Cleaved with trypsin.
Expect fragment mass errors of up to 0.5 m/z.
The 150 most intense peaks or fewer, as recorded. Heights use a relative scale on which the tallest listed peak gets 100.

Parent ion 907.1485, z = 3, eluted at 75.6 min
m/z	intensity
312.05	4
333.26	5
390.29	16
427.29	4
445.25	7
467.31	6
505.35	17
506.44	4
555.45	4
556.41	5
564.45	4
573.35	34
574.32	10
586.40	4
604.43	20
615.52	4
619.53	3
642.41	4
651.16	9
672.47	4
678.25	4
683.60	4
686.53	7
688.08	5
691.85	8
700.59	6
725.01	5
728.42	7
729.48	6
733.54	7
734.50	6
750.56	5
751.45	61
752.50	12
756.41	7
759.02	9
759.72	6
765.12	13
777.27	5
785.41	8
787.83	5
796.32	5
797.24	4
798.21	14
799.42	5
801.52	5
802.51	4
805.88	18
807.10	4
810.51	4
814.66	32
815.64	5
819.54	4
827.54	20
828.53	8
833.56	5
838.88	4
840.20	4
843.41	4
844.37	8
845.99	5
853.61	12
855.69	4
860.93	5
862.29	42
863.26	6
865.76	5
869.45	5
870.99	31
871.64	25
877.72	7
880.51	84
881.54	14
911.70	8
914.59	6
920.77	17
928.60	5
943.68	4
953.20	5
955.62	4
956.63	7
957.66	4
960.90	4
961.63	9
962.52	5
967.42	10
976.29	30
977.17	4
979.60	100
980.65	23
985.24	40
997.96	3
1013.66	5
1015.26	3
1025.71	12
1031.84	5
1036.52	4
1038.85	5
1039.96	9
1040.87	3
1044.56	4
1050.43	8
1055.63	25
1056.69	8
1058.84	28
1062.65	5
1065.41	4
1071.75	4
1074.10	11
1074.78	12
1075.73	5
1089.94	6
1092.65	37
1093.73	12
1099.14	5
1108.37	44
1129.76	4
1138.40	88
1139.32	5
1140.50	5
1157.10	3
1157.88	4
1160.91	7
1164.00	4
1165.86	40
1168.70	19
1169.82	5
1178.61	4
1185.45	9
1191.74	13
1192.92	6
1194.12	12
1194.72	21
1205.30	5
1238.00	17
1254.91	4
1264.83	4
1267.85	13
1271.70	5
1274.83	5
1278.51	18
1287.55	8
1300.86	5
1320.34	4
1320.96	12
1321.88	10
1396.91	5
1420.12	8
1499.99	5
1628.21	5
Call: KATSGQPGALQNFVEVLVEFVDGSVK
Est. probability: 99%
Modifications: none; Chemical formula: C122H195N31O39; Calculated mass: 2718.4228 Da; Precursor error: +0.3 ppm; Matched intensity: 57%; Backbone bonds with an ion: 14 of 25; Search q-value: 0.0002; Order not shown by the fragments: K1-G5, G8-F13, V14-E15, V25-K26
Peak annotations:
y9 979.60
y21++ 1138.40
y8 880.51
y7 751.45
b21++ 1108.37
b17-H2O++ 862.29
b22++ 1165.86
b19++ 985.24
y10 1092.65
b6 573.35
b16++ 814.66
b17++ 870.99
b19-H2O++ 976.29
b20++ 1058.84
y9 isotope 980.65
y6 604.43
y5 505.35
b24++ 1238.00
b18++ 920.77
y4 390.29
y8 isotope 881.54
y11 1191.74
b15++ 765.12
y10 isotope 1093.73
y7 isotope 752.50
b23++ 1194.12
y19++ 1025.71
y20++ 1074.10
b6 isotope 574.32
y17++ or y9-H2O 961.63
b13++ 651.16
b18-H2O++ or b10 911.70
b5 445.25
y11 isotope 1192.92
y3 333.26
y5 isotope 506.44
b5-H2O 427.29
y6-H2O 586.40